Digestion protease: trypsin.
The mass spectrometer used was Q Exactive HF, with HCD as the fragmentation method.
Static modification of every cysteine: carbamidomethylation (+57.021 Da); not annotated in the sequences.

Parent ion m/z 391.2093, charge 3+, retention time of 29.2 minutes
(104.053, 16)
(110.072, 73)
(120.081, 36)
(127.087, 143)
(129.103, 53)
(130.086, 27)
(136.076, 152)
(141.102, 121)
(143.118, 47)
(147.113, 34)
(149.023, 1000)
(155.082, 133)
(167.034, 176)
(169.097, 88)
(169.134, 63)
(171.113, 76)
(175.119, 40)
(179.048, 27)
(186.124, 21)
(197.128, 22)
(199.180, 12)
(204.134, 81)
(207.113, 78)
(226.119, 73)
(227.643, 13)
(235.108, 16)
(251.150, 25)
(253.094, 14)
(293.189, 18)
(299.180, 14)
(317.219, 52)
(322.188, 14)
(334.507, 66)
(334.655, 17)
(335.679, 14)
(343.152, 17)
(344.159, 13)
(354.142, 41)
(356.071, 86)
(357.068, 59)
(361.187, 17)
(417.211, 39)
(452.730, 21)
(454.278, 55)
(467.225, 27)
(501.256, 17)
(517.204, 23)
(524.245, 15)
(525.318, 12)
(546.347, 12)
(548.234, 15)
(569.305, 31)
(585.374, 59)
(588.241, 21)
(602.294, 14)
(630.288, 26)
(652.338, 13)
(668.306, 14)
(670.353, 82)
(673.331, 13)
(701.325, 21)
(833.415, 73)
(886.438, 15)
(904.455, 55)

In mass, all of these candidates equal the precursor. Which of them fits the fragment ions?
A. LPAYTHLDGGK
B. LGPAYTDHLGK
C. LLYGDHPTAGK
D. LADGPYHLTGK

B, which is LGPAYTDHLGK. Totals of matched b and y ions: 2 for A, 14 for B, 2 for C and 2 for D.

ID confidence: 99%
Fragment matches: 136.076 -> imm. Y | 670.353 -> y6 | 204.134 -> y2 | 171.113 -> b2 | 833.415 -> y7 | 110.072 -> imm. H | 226.119 -> internal-GPA | 334.507 -> y9^3 | 904.455 -> y8 | 454.278 -> y4 | 129.103 -> y1-H2O | 317.219 -> y3 | 143.118 -> a2 | 354.142 -> internal-TDH | 417.211 -> y7^2 | 147.113 -> y1 | 569.305 -> y5 | 467.225 -> internal-TDHL | 130.086 -> y1-NH3 | 517.204 -> internal-YTDH | 452.730 -> y8^2 | 186.124 -> y2-H2O | 501.256 -> y9^2 | 548.234 -> internal-PAYTD | 886.438 -> y8-H2O | 335.679 -> y6^2 | 652.338 -> y6-H2O | 227.643 -> y4^2